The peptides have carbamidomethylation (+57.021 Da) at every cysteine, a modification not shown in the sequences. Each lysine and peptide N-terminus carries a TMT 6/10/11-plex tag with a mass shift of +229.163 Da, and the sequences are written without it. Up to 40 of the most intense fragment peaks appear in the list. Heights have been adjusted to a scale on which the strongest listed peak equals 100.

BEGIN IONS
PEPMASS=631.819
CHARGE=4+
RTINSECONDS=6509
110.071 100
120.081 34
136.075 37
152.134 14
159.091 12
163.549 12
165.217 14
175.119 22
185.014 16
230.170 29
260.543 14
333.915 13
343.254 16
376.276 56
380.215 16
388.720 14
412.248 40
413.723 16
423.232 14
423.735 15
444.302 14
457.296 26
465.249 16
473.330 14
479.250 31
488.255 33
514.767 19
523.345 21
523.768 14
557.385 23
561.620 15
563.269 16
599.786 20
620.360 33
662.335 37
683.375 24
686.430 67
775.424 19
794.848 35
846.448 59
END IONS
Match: ITLEHLGICCHDYCFK, near certain, 99%
PTMs: only the fixed ones
Molecular formula: C106[13C]8H176N26[15N]2O30S3
Calculated monoisotopic mass: 2523.2478 Da
Cleavages seen: 9 of 15
Protein: Zinc finger protein 185 with LIM domain (ZNF185, A0ABI7VS07)
Observed mass: 2523.247 Da
Assigned peaks:
- y1 +K, 376.28
- y2 +F, 523.35
- y3 +C, 683.38
- y10 2+, 794.85
- b1 +I, 343.25
- b2 +T, 444.30
- b3 +L, 557.39
- b4 +E, 686.43
- b5 2+ +H, 412.25
- immonium H, 110.07
- immonium F, 120.08
- immonium Y, 136.08
- tag ion, 230.17

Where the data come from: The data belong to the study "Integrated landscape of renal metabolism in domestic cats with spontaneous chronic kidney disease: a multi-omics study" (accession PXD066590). Sampled organism(s): Felis catus. Tissue bead-beaten in RIPA, spiked with beta-lactoglobulin, reduced, alkylated, acetone precipitated, trypsin/Lys-C digested, TMT 6-plex labelled, pooled, RP and SCX cleaned; nanoLC-MS/MS on Orbitrap Fusion Lumos, three injections per TMT set. Sample conditions: material: kidney medulla. Protease for the digest: trypsin. Mass spectrometer used: Orbitrap Fusion Lumos.